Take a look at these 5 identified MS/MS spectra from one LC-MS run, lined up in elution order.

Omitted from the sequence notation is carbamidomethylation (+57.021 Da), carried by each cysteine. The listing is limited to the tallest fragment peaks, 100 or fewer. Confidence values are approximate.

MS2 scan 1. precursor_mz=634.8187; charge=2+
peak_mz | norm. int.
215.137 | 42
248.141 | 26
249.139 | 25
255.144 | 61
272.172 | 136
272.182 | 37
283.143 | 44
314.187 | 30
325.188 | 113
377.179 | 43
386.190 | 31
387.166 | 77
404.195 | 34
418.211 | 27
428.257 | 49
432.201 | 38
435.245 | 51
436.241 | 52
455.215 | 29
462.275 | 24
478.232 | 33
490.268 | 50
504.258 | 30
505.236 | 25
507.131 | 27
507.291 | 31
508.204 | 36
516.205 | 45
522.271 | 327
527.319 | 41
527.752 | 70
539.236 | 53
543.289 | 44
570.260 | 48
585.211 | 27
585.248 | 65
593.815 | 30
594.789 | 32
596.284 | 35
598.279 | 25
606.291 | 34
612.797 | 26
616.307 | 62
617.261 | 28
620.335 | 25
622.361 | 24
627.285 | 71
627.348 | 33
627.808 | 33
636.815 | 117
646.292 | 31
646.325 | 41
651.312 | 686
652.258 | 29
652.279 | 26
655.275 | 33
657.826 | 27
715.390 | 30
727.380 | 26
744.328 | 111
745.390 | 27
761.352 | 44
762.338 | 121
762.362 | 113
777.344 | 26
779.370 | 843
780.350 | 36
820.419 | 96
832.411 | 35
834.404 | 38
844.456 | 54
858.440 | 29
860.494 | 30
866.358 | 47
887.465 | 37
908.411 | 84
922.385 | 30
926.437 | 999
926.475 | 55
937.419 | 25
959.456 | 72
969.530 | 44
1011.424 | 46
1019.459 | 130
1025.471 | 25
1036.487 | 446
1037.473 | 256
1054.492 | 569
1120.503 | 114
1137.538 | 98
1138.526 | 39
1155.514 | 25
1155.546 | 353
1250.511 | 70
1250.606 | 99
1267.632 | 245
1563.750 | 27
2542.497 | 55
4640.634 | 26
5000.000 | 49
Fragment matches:
b2: 215.137
y2-NH3: 255.144
y2: 272.172
b3-H2O: 325.188
int(QFQ): 404.195
y3-NH3: 418.211
y7-NH3++: 455.215
a4: 462.275
b4: 490.268
y4-H2O: 504.258
y4-NH3: 505.236
int(QESY): 508.204
y4: 522.271
y8++: 527.752
y5: 651.312
y6-H2O: 761.352
y6-NH3: 762.338
y6: 779.370
b7: 834.404
y7: 926.437
y8-H2O: 1036.487
y8-NH3: 1037.473
y8: 1054.492
y9-H2O: 1137.538
y9-NH3: 1138.526
y9: 1155.546
Best hit: ITQFQESYPR (prob. 0.99)
Elemental formula: C57H85N15O18 | Precursor mass error: +2.5 ppm

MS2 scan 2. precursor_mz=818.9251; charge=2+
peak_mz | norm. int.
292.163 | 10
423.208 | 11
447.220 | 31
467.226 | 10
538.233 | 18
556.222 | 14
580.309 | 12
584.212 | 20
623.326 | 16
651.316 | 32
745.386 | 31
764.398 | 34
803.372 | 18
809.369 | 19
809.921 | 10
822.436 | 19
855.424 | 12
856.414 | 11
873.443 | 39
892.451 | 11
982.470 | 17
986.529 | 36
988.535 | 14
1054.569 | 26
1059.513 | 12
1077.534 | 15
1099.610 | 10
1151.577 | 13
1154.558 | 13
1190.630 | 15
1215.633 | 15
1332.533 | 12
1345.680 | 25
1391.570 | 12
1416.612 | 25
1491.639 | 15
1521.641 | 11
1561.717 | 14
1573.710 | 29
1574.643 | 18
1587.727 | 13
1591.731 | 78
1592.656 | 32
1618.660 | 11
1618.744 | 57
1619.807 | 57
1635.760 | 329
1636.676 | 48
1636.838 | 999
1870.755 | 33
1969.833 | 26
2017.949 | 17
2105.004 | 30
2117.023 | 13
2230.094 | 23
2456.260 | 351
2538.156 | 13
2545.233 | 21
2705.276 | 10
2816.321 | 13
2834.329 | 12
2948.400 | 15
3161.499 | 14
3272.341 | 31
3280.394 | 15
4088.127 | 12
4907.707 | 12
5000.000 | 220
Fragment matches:
b2: 292.163
b3: 423.208
y4: 447.220
b4: 538.233
a5: 623.326
b5: 651.316
y7: 745.386
b6: 764.398
p-H2O++: 809.921
y8-H2O: 855.424
y8-NH3: 856.414
y8: 873.443
b7: 892.451
y9: 986.529
b9-H2O: 1059.513
b9: 1077.534
y10: 1099.610
b10: 1190.630
y12: 1345.680
p: 1636.838
Best hit: KYMDIIQNAINADK (prob. 0.90)
Elemental formula: C71H117N19O23S | Precursor mass error: +4.0 ppm

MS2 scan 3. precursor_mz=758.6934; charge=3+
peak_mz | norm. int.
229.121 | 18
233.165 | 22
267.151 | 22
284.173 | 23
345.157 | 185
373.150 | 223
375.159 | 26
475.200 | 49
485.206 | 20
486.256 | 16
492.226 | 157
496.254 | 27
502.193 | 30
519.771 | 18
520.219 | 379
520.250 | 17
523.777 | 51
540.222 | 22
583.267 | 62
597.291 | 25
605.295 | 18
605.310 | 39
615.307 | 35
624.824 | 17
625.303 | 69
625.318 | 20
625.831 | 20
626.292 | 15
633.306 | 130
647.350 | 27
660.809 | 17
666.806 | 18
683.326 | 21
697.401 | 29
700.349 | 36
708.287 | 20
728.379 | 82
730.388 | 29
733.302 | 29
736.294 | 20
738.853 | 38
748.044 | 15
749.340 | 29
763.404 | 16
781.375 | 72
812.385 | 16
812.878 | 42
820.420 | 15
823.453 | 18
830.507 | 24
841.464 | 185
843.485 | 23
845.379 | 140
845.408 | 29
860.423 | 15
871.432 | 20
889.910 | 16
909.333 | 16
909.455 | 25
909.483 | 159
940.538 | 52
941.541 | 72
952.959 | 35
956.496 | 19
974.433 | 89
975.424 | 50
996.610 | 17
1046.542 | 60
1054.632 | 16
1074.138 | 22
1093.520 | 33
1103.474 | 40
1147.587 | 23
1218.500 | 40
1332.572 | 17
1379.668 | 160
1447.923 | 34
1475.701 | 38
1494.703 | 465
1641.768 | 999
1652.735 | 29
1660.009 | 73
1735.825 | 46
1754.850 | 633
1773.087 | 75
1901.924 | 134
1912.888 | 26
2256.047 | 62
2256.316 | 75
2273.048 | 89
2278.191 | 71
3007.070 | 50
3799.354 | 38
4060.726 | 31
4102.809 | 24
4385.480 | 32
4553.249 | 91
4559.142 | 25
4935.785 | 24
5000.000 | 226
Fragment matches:
y2: 284.173
a3: 345.157
b3: 373.150
a4: 492.226
b4: 520.219
y9++: 523.777
a5: 605.310
y11++: 624.824
b5: 633.306
y13-H2O++: 738.853
y14-H2O++: 812.385
y14-NH3++: 812.878
b14++: 845.379
y8: 909.483
y9: 1046.542
y10: 1147.587
y12: 1379.668
y13: 1494.703
y14: 1641.768
y15: 1754.850
y16: 1901.924
Best hit: [Gln->pyro-Glu]-QNFFLFDMTTHPLNDSVHK (prob. 0.99)
Elemental formula: C104H148N26O30S | Precursor mass error: +0.4 ppm

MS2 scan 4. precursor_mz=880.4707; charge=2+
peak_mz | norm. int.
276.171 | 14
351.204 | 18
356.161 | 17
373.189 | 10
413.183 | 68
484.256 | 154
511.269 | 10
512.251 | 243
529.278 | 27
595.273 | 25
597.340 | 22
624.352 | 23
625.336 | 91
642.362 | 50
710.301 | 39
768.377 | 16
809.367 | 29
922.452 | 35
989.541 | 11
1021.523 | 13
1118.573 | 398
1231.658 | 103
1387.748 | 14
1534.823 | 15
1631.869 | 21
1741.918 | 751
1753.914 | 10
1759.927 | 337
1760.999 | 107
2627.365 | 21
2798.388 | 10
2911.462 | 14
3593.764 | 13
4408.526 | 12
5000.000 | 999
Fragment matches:
y2-H2O: 276.171
y3: 351.204
b3-NH3: 356.161
b3: 373.189
b4-NH3: 413.183
y9++: 511.269
b5-NH3: 512.251
b5: 529.278
y5: 595.273
b6-H2O: 624.352
b6-NH3: 625.336
b6: 642.362
y6: 710.301
y7: 809.367
y8: 922.452
y9: 1021.523
y10: 1118.573
y11: 1231.658
y13: 1387.748
y14: 1534.823
y15: 1631.869
p: 1759.927
Best hit: QPFGVIPVLVDEDGFK (prob. 0.99)
Elemental formula: C83H126N18O24 | Precursor mass error: +4.3 ppm

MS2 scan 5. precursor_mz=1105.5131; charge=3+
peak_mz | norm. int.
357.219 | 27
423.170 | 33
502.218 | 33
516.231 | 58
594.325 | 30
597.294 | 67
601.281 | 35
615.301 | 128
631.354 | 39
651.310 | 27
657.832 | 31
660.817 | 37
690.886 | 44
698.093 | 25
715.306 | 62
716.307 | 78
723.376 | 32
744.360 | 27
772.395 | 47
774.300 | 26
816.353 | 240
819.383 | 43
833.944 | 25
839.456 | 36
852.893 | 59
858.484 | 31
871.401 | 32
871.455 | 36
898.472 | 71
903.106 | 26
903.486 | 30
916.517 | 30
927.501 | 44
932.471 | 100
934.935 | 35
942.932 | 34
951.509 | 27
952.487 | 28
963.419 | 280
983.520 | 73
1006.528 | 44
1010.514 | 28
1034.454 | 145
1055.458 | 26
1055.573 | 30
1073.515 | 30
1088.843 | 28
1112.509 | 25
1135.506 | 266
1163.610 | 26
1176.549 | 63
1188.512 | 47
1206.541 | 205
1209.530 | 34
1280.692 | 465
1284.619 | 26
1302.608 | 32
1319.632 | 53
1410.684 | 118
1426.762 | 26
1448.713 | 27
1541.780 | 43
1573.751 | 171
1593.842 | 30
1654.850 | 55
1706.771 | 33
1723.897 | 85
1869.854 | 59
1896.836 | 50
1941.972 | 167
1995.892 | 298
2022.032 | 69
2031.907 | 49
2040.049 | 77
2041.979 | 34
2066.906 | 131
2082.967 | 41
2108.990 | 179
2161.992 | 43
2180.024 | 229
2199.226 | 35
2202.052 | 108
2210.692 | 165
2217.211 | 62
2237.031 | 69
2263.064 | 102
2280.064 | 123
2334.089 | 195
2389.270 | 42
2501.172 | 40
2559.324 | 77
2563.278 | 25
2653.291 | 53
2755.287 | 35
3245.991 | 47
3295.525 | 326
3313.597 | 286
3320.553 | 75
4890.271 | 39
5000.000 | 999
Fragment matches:
int(MYQ): 423.170
y11-H2O++: 651.310
y5: 715.306
y6: 816.353
b14++: 852.893
y14++: 871.401
b8: 951.509
y7: 963.419
y8: 1034.454
y9: 1135.506
b20++: 1176.549
y10: 1206.541
y11-NH3: 1302.608
y11: 1319.632
b12: 1410.684
b13: 1573.751
b16: 1995.892
b17: 2108.990
b18-H2O: 2161.992
b18: 2180.024
b19-H2O: 2263.064
b20-H2O: 2334.089
Best hit: VIDELLMHGLCEYMYQLATAFTDFYDR (prob. 0.90)
Elemental formula: C150H220N34O45S3 | Precursor mass error: +1.2 ppm

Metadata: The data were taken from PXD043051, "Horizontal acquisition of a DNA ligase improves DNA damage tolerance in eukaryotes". Taxon: Adineta vaga. Sample conditions: material: whole animal soluble protein extract. The proteins underwent trypsin digestion. Measured on timsTOF Pro.